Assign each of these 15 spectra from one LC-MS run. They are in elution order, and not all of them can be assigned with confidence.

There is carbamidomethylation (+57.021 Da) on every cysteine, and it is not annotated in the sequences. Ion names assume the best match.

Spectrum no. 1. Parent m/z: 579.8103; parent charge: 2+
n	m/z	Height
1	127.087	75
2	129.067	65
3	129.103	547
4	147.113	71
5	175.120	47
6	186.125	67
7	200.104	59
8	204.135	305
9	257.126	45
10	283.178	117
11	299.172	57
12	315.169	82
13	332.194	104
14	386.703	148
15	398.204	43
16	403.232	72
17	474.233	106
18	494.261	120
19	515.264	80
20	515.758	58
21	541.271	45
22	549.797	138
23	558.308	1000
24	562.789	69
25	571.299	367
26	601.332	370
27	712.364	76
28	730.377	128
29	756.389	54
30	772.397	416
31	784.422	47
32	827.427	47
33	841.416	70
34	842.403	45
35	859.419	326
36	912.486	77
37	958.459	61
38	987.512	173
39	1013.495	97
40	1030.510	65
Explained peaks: y1-H2O (129.103), y6 (601.332), p-NH3^2+ (571.299), y8 (859.419), y2 (204.135), y9 (987.512), y7 (730.377), y9^2+ (494.261), b2-NH3 (283.178), y3 (332.194), y3-NH3 (315.169), y7-H2O (712.364), y4 (403.232), y1 (147.113), y8-H2O (841.416), y2-H2O (186.125), internal AQ (200.104), b6 (756.389), b7 (827.427), internal AQG (257.126), internal PTAQ (398.204)
Possible identities:
- K(carb)KEEPTAQGK (weak, 55%)
- (carb)-KKEEPTAQGK (very weak, 25%)
- KK(carb)EEPTAQGK (very weak, 5%)

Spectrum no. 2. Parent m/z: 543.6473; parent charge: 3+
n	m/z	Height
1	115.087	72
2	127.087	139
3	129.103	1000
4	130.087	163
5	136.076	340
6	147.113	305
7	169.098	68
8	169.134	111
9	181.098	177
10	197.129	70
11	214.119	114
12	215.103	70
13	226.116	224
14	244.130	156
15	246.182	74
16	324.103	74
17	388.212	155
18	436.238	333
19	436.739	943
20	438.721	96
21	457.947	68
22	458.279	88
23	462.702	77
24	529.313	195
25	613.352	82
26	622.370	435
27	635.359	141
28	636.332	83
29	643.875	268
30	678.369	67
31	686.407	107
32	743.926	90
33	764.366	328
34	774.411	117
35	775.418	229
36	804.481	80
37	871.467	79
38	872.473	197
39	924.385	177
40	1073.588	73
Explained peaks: y1-H2O (129.103), y1 (147.113), y11^2+ (643.875), y1-NH3 (130.087), y11-NH3^2+ (635.359), y6-NH3 (686.407), b6-H2O (636.332), y7 (804.481), y2 (246.182), y9-NH3 (1073.588), b2 (215.103)
Possible identities:
- VDKPVDK(carb)TTKEVVK (very weak, 15%)
- VDK(carb)PVDKTTKEVVK (very weak, 15%)
- (carb)-VDKPVDKTTKEVVK (very weak, 10%)
- other (weak, 60%)

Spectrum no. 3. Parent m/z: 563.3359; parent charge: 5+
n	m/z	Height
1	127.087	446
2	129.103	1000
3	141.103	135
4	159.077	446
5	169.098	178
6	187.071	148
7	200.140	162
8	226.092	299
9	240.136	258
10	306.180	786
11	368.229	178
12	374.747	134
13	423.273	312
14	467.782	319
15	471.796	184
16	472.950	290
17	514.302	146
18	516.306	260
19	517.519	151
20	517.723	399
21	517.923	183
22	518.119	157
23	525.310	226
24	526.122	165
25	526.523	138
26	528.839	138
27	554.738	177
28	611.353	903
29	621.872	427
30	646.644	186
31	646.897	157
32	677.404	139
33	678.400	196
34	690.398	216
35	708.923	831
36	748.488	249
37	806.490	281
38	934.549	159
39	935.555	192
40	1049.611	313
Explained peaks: y1-H2O (129.103), y7 (611.353), y16^2+ (708.923), y7^2+ (306.180), a2 (159.077), b9^2+ (467.782), y12 (1049.611), y16^3+ (472.950), b10^2+ (516.306), internal PAA (240.136), y12^2+ (525.310), b13-NH3^2+ (690.398), y4-H2O (368.229), internal AP (169.098), y27^5+ (526.122), y2-H2O (200.140), b9 (934.549), b2 (187.071), y6 (514.302), internal AP-CO (141.103)
Possible identities:
- DAPVKRPVAPPPK(carb)PAAKPAAAKPAGPAAK (very weak, 35%)
- other (moderate, 65%)

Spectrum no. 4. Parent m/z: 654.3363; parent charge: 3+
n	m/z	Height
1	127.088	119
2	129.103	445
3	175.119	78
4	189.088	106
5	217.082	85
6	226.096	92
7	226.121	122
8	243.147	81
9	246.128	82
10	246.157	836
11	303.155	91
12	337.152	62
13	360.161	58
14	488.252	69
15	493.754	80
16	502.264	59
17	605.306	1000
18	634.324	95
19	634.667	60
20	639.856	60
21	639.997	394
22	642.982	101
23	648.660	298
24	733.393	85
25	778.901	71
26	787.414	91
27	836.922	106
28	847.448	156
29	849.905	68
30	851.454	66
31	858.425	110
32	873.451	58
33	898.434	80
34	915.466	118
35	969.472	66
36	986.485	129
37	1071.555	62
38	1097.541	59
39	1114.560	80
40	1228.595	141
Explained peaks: y5 (605.306), y2 (246.157), p-NH3^3+ (648.660), y7 (847.448), b10 (1228.595), b8 (986.485), b7 (915.466), b14^2+ (858.425), a2 (189.088), y5^2+ (303.155), y13^2+ (787.414), b2 (217.082), y6 (733.393), internal NK (243.147), b7-NH3 (898.434), b9 (1114.560), b8^2+ (493.754), y1 (175.119), y13-NH3^2+ (778.901), y8^2+ (488.252), b14-NH3^2+ (849.905), b8-NH3 (969.472), b9-NH3 (1097.541)
Possible identities:
- SEK(carb)ERIEAQNKPFDAR (moderate, 75%)
- (carb)-SEKERIEAQNKPFDAR (very weak, 10%)

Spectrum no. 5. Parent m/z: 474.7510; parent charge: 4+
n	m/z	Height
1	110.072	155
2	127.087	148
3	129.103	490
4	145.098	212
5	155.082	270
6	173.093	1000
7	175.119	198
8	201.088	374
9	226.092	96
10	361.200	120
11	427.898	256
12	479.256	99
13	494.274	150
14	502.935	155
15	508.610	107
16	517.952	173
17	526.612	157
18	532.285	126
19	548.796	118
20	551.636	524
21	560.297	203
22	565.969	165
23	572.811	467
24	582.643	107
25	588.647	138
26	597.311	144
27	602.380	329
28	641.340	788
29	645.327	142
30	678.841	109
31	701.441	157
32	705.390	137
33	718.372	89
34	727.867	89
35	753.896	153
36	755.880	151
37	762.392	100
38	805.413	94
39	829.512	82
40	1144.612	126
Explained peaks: a2 (173.093), y10^2+ (641.340), y9^2+ (572.811), b2 (201.088), y4 (602.380), y10^3+ (427.898), y1 (175.119), y14^3+ (565.969), y5 (701.441), immonium H (110.072), y12-NH3^2+ (753.896), b6-H2O (597.311), y9 (1144.612), y13^3+ (532.285), y2 (361.200), y12^3+ (508.610), y11-NH3^2+ (718.372), y6 (829.512)
Possible identities:
- AETAAK(carb)HGEEQVKIWR (moderate, 80%)
- other (very weak, 20%)

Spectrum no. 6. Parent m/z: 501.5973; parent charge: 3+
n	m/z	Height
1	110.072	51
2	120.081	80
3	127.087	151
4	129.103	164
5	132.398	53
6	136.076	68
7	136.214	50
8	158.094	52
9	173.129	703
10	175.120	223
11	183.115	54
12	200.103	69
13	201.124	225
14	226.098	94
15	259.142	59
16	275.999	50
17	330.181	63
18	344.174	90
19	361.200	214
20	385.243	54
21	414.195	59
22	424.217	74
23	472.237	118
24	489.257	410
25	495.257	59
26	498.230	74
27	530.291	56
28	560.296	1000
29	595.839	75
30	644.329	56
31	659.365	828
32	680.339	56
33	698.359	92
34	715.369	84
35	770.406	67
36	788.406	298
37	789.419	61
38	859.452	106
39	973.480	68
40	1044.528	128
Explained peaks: y4 (560.296), y5 (659.365), a2 (173.129), y3 (489.257), y6 (788.406), b2 (201.124), y1 (175.120), y2 (361.200), y9 (1044.528), b9^2+ (472.237), y7 (859.452), b7-NH3 (698.359), y2-NH3 (344.174), b7 (715.369), internal AQ (200.103), y8 (973.480), y6-H2O (770.406), y5^2+ (330.181), b8-NH3^2+ (414.195), internal SK(carb) (259.142), b5 (530.291), b6 (644.329), b2-H2O (183.115), y1-NH3 (158.094)
Possible identities:
- SLSK(carb)ANAEVAQWR (strong, 85%)
- other (very weak, 15%)
Formula: C64H103N21O21
Matched intensity: 81%

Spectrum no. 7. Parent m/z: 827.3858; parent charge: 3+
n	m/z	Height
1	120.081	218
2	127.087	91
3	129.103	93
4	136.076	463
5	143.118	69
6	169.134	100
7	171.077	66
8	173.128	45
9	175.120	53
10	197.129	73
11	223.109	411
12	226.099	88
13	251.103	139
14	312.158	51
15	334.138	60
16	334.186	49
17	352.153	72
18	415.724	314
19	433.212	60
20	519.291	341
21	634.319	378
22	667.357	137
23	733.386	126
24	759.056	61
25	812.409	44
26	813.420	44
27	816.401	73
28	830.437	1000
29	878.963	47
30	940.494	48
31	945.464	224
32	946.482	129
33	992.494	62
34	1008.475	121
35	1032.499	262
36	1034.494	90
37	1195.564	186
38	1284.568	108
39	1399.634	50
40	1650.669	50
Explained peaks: y8 (830.437), immonium Y (136.076), a2 (223.109), y6 (634.319), y5 (519.291), y8^2+ (415.724), y10 (1032.499), y9 (945.464), immonium F (120.081), y11 (1195.564), b2 (251.103), y7 (733.386), b9 (1008.475), b11 (1284.568), internal PV-CO (169.134), internal PV (197.129), b3 (352.153), b3-H2O (334.138), b4-H2O (433.212), y1 (175.120), internal DPV (312.158), y8-NH3 (813.420)
Possible identities:
- SYTVEKADNFEYSDPVDGSISR isolated at M+1 (very strong, 99%)
Formula: C107H159N27O41
Matched intensity: 79%

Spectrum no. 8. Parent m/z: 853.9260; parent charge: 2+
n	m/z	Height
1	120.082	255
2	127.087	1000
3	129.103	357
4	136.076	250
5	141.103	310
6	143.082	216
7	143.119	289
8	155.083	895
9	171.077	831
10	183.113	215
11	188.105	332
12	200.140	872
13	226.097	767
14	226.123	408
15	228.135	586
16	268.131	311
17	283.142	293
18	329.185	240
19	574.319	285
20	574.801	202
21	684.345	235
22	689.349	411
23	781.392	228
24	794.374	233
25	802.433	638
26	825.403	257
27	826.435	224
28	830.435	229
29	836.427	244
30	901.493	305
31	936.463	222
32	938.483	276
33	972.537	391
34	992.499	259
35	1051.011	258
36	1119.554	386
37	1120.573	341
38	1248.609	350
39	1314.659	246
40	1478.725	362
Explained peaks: a2 (200.140), y7 (802.433), b2 (228.135), y6 (689.349), y9 (972.537), y10 (1119.554), y13 (1478.725), y1-H2O (129.103), y11 (1248.609), y8 (901.493), y5 (574.319), b3 (329.185)
Possible identities:
- NLTEEM(ox)AVLDENIAK isolated at M+1 (very strong, 99%)
Formula: C71H120N18O28S
Matched intensity: 35%

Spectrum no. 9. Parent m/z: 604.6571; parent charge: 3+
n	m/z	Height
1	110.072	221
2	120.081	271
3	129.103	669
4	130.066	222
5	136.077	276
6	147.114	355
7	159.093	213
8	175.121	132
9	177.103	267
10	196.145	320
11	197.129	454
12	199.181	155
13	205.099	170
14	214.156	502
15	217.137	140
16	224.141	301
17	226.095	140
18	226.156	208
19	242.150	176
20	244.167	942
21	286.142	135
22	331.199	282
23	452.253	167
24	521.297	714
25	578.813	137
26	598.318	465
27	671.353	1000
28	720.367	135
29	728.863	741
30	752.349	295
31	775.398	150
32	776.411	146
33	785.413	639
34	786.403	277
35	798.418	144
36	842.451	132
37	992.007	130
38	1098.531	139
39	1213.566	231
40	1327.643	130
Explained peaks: y6 (671.353), y2 (244.167), y13^2+ (728.863), y9^2+ (521.297), y1-H2O (129.103), y14^2+ (785.413), a2 (214.156), p-H2O^3+ (598.318), y1 (147.114), b2-H2O (224.141), y3 (331.199), immonium W (159.093), y2-H2O (226.156), b2 (242.150), b4-H2O (452.253), b14-H2O^2+ (775.398), y10^2+ (578.813), internal LDG (286.142)
Possible identities:
- QLLDGQDTRLPGWSPK isolated at M+1 (very strong, 99%)
Formula: C80H127N23O25
Matched intensity: 63%

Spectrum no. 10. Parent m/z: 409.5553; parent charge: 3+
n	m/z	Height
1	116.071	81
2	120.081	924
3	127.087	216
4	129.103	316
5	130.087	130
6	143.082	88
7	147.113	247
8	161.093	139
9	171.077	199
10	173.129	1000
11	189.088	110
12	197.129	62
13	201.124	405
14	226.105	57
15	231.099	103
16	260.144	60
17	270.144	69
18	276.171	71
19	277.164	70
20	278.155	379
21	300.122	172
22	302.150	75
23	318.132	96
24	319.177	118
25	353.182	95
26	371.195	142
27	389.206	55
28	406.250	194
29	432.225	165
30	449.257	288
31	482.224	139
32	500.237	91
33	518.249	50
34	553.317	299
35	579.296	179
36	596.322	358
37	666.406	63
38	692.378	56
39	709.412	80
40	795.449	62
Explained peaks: a2 (173.129), immonium F (120.081), b2 (201.124), y2 (278.155), y4 (596.322), y1-H2O (129.103), y3 (449.257), y1 (147.113), internal ST-H2O (171.077), y4-NH3 (579.296), internal STE-H2O (300.122), y3-NH3 (432.225), b4-H2O (371.195), internal ST-CO (161.093), y1-NH3 (130.087), internal FK(carb) (319.177), internal ST (189.088), internal TE (231.099), internal STE (318.132), b5-H2O (500.237), y5 (709.412), b3-H2O (270.144), y2-H2O (260.144), y5-NH3 (692.378), b4 (389.206), b5 (518.249)
Possible identities:
- SLSTEIFK(carb)MK (weak, 45%)
- SLSTELFK(carb)MK (weak, 45%)

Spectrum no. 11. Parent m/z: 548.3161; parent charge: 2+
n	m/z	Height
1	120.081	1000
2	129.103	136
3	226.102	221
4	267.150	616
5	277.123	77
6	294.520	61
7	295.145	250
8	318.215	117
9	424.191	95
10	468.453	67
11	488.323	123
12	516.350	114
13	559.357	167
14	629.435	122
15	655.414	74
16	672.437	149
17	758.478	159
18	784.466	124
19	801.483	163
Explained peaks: immonium F (120.081), a2 (267.150), b2 (295.145), y5 (559.357), y7 (801.483), y6 (672.437), y1-H2O (129.103), y7-NH3 (784.466), y4 (488.323), y2 (318.215), b3 (424.191), y6-NH3 (655.414)
Possible identities:
- FFELAGLK(carb)K (strong, 90%)
Formula: C53H82N12O13
Matched intensity: 79%

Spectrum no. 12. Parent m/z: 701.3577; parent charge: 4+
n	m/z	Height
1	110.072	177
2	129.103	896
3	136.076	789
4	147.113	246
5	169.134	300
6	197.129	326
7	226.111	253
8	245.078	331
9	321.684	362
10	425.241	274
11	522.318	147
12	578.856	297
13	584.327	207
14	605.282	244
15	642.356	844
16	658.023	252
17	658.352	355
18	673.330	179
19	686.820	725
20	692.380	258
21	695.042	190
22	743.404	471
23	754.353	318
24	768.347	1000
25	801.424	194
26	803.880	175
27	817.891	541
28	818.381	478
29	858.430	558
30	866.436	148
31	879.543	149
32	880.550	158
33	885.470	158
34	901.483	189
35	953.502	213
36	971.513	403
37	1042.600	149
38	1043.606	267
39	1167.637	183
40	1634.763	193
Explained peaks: b12^2+ (768.347), y5 (642.356), immonium Y (136.076), b11^2+ (686.820), y7 (858.430), b13^2+ (817.891), y6 (743.404), y8 (971.513), y5^2+ (321.684), internal VP (197.129), internal VP-CO (169.134), internal PVLD (425.241), b10^2+ (605.282), y8-H2O (953.502), y10^2+ (584.327), b13 (1634.763), y10 (1167.637)
Possible identities:
- YKEEAERTMAYYVPVLDTPEIQR isolated at M+1 (strong, 90%)
Formula: C125H193N31O40S
Matched intensity: 56%

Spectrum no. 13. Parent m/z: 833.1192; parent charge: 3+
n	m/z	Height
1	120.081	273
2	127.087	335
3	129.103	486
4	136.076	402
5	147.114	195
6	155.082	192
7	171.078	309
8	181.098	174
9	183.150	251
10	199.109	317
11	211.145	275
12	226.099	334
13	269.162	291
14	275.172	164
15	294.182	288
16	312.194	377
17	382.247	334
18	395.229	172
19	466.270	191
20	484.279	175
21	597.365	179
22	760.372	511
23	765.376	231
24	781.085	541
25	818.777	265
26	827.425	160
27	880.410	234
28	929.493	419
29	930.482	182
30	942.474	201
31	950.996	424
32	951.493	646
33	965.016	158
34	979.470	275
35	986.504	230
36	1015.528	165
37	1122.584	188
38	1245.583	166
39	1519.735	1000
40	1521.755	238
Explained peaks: y13 (1519.735), y16^2+ isotope (951.493), y13^2+ (760.372), y1-H2O (129.103), y16^2+ (950.996), b3 (312.194), internal PK(carb)I (382.247), internal PT (199.109), internal PK(carb) (269.162), b3-H2O (294.182), y8 (979.470), b2 (211.145), immonium F (120.081), a2 (183.150), y7 (880.410), y6 (765.376), y17^2+ (986.504), y16-NH3^2+ (942.474), y1 (147.114), b6 (597.365), internal PTLTA (484.279), internal PT-H2O (181.098), y2 (275.172)
Possible identities:
- IPTLTAPK(carb)IPEGEKVDFDDIQK (weak, 40%)
- other (weak, 60%)

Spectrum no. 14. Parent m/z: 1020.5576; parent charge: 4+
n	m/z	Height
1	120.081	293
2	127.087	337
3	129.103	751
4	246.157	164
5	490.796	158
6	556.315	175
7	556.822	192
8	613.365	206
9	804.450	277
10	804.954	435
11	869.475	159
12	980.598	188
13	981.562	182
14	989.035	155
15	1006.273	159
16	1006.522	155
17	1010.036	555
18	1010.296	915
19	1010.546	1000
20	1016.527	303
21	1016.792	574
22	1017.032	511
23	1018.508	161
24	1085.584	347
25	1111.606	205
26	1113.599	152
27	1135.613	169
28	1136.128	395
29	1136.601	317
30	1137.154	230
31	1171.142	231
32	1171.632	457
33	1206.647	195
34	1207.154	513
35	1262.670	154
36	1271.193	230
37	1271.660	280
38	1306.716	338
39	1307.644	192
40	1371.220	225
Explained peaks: y22^2+ (1207.154), y21^2+ (1171.632), y14^2+ (804.954), y20^2+ (1136.128), y19^2+ (1085.584), y24^2+ (1306.716), y23^2+ (1271.193), y25^2+ (1371.220), b10 (1111.606), b10^2+ isotope (556.822), b9 (980.598), b10^2+ (556.315), b31^3+ (1135.613), b9^2+ (490.796), y23-NH3^2+ (1262.670)
Possible identities:
- NLLKPETALMLLEAQAATGYIIDPVRN(deam)EKLPAEEAVR isolated at M+1 (weak, 55%)
- NLLKPETALMLLEAQ(deam)AATGYIIDPVRNEKLPAEEAVR isolated at M+1 (very weak, 30%)
- other (very weak, 15%)

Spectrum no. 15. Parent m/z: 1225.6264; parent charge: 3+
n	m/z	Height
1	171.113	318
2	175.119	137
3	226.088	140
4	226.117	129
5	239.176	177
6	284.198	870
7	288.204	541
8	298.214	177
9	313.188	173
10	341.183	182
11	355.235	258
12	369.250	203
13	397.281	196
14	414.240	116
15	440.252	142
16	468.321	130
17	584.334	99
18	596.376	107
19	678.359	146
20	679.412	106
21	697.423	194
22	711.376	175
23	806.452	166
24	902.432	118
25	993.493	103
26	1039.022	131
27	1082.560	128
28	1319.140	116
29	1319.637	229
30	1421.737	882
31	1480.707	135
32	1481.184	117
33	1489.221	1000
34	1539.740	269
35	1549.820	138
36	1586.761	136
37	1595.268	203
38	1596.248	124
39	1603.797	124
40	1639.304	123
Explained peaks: y25^2+ (1489.221), y11 (1421.737), b3 (284.198), y2 (288.204), b2 (171.113), y26^2+ (1539.740), y21^2+ isotope (1319.637), internal ALLA (369.250), y27-NH3^2+ (1595.268), b4 (397.281), b7 (697.423), internal PSGV (341.183), internal ALL (298.214), y11^2+ (711.376), internal LAQ (313.188), y6 (806.452), y5 (678.359), internal PSGVV (440.252), y12 (1549.820), y1 (175.119), y25-NH3^2+ (1480.707), b5 (468.321), y8 (1082.560), y27^2+ (1603.797), y28^2+ (1639.304), y21^2+ (1319.140), b6 (596.376), b7-H2O (679.412)
Possible identities:
- VALLAQTPSGVVEAFDFSEYQPELFEKFQDLR isolated at M+1 (strong, 90%)
Formula: C170H253N39O52
Matched intensity: 82%

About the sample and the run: The study covers Anolis carolinensis and Pogona vitticeps. Tissue lysed in urea/thiourea/CHAPSO/DTT at 70 °C, homogenized, reduced, alkylated, SP3 bead cleanup, trypsin/LysC digestion, SPE; nano-LC Ultimate 3000 with Orbitrap Exploris 480 and FAIMS. Sample conditions: material: back skin. The proteins were cleaved with trypsin. How were the spectra acquired? On Orbitrap Exploris 480, using HCD.